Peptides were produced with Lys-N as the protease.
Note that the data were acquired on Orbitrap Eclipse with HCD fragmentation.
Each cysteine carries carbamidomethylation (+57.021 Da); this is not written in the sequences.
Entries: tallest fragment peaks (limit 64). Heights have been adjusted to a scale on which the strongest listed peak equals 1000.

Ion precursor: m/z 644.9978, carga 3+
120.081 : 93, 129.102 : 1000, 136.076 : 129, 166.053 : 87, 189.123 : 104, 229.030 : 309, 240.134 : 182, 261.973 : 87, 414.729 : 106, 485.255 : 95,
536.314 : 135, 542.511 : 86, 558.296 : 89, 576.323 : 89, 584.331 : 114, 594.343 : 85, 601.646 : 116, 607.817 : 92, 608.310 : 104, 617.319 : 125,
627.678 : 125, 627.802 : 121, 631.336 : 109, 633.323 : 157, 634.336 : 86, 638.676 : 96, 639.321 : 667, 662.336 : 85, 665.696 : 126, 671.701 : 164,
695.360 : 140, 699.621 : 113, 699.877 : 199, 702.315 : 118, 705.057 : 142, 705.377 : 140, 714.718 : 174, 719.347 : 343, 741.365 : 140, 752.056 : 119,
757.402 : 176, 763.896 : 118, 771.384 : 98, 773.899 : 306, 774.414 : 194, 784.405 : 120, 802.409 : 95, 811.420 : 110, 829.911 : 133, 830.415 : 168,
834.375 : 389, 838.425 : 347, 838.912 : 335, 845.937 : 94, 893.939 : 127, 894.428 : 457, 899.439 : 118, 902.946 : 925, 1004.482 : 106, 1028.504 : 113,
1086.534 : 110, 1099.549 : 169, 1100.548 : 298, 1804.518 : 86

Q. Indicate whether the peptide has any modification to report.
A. Modifications to report: none.

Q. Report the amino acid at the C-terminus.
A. Asparagine, N.

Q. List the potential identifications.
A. KEETRLATGLDGMRIEN
Confidence in the match: 0.99
Other possibilities: none close

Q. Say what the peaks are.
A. y5 (662.336); y6 (719.347); y7 (834.375); y9 (1004.482); y14^2+ (773.899); y15^2+ (838.425); y16^2+ (902.946); b7^2+ (414.729); b11^2+ (607.817); y6-NH3 (702.315); y15-NH3^2+ (829.911); y16-H2O^2+ (893.939); y16-NH3^2+ (894.428); b2-H2O (240.134); b7-NH3 (811.420); b9-NH3^2+ (485.255); b14-NH3^2+ (771.384); precursor-NH3^3+ (639.321); y15-NH3^2+ M+1 (830.415)

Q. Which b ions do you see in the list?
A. b7 and b11.

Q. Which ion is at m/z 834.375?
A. The ion at m/z 834.375 is y7, corresponding to the last 7 residues (DGMRIEN), charge 1+.

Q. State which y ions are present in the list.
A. y5, y6, y7, y9, y14, y15 and y16.

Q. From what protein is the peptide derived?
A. Opioid-binding protein/cell adhesion molecule (OPCML, Q14982), residues 258 to 274.